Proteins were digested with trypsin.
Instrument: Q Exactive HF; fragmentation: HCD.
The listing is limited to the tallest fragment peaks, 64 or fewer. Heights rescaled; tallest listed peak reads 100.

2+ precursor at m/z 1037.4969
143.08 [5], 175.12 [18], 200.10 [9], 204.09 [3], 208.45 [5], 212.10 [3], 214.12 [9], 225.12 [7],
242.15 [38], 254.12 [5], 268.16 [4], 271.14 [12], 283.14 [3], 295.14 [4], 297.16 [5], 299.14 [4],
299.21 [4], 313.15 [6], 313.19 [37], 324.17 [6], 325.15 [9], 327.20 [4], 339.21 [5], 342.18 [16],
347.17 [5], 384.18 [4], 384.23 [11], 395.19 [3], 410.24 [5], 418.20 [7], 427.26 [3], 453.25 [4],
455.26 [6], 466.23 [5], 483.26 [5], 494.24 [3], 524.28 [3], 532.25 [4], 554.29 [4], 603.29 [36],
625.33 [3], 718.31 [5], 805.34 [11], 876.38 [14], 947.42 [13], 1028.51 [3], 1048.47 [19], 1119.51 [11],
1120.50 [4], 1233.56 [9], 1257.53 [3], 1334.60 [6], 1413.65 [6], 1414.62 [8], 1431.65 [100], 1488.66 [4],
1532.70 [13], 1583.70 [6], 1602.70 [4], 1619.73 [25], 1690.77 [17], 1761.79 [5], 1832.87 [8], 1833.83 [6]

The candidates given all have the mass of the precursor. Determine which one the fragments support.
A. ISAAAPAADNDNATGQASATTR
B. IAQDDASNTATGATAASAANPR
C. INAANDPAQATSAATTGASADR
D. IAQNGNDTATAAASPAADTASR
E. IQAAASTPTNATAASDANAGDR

Choose E, IQAAASTPTNATAASDANAGDR. Count of matched b and y ions: 1 for A, 3 for B, 1 for C, 3 for D and 21 for E.

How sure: 99%
Peak assignments: 143.08 -> int. AA | 175.12 -> y1 | 200.10 -> int. QA | 214.12 -> int. AAA | 225.12 -> b2-NH3 | 242.15 -> b2 | 271.14 -> int. QAA | 295.14 -> int. PTN-H2O | 313.15 -> int. PTN | 313.19 -> b3 | 342.18 -> int. QAAA | 347.17 -> y3 | 418.20 -> y4 | 427.26 -> a5 | 455.26 -> b5 | 524.28 -> b6-H2O | 532.25 -> y5 | 603.29 -> y6 | 625.33 -> b7-H2O | 718.31 -> y7 | 805.34 -> y8 | 876.38 -> y9 | 947.42 -> y10 | 1048.47 -> y11 | 1119.51 -> y12 | 1233.56 -> y13 | 1334.60 -> y14 | 1413.65 -> y15-H2O | 1414.62 -> y15-NH3 | 1431.65 -> y15 | 1532.70 -> y16 | 1602.70 -> y17-NH3 | 1619.73 -> y17 | 1690.77 -> y18 | 1761.79 -> y19